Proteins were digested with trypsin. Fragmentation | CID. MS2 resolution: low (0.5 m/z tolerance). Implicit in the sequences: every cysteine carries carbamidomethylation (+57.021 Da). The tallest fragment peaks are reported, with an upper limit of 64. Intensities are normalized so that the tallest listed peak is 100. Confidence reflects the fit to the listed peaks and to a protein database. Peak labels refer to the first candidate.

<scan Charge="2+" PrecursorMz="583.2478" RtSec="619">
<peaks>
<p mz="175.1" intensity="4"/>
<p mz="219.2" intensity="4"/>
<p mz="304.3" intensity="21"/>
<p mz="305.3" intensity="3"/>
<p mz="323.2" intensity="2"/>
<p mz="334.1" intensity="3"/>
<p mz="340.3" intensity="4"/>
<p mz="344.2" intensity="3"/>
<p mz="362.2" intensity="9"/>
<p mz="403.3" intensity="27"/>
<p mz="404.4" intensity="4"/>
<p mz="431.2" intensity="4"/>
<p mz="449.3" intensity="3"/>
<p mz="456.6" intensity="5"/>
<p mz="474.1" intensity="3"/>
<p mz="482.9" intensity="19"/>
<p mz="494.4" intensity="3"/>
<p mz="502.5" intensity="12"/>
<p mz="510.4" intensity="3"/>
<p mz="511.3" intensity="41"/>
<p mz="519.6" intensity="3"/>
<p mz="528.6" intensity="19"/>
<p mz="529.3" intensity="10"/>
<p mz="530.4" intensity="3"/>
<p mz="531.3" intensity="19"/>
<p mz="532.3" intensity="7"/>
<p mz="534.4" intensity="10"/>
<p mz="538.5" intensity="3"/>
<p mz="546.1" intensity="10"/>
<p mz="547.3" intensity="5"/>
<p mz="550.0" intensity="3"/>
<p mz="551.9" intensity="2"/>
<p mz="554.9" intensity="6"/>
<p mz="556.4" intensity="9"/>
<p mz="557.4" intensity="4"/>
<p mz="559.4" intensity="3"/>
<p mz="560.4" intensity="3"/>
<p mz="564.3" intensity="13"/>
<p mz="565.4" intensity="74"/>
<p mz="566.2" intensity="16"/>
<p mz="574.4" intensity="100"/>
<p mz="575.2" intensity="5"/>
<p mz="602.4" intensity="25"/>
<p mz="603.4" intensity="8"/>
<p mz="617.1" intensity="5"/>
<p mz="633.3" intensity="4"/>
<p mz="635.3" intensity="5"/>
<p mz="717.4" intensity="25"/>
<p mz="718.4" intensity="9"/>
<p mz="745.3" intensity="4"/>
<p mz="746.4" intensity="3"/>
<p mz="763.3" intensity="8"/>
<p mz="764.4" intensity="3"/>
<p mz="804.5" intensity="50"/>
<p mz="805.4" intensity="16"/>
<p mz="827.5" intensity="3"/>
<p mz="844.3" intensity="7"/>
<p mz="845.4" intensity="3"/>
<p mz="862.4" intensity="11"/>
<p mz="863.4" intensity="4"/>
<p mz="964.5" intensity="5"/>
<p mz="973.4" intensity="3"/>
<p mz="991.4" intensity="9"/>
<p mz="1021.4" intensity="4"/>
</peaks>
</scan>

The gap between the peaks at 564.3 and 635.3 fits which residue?
The gap is 71.0, which matches alanine (A), residue mass 71.0.

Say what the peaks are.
{"y1+": 175.1, "y2+": 304.3, "a4+": 334.1, "b4-H2O+": 344.2, "b4+": 362.2, "y3+": 403.3, "y3+ 13C": 404.4, "b5-H2O+": 431.2, "b5+": 449.3, "y8++": 482.9, "y9-H2O++": 502.5, "y9++": 511.3, "y4+": 531.3, "y4+ 13C": 532.3, "y10-H2O++ or b6-H2O+": 546.1, "y10++": 554.9, "b6+": 564.3, "precursor-H2O++": 574.4, "y5+": 602.4, "y5+ 13C": 603.4, "b7+": 635.3, "y6+": 717.4, "y6+ 13C": 718.4, "b8-H2O+": 745.3, "b8+": 763.3, "b8+ 13C": 764.4, "y7+": 804.5, "y7+ 13C": 805.4, "b9-H2O+": 844.3, "b9+": 862.4, "b9+ 13C": 863.4, "y8+": 964.5, "b10-H2O+": 973.4, "b10+": 991.4, "y9+": 1021.4}

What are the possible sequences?
GSGCSDAQVER
Reliability: 99%

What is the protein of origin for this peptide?
Uncharacterized protein (A0A8W8IP63), residues 812 to 822; number of other genes with the same peptide: 1.

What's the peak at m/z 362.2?
The m/z 362.2 peak is b4+, meaning the first 4 residues (GSGC), charge 1+.

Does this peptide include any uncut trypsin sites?
The peptide contains none.

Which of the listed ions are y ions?
y1, y2, y3, y4, y5, y6, y7, y8, y9 and y10.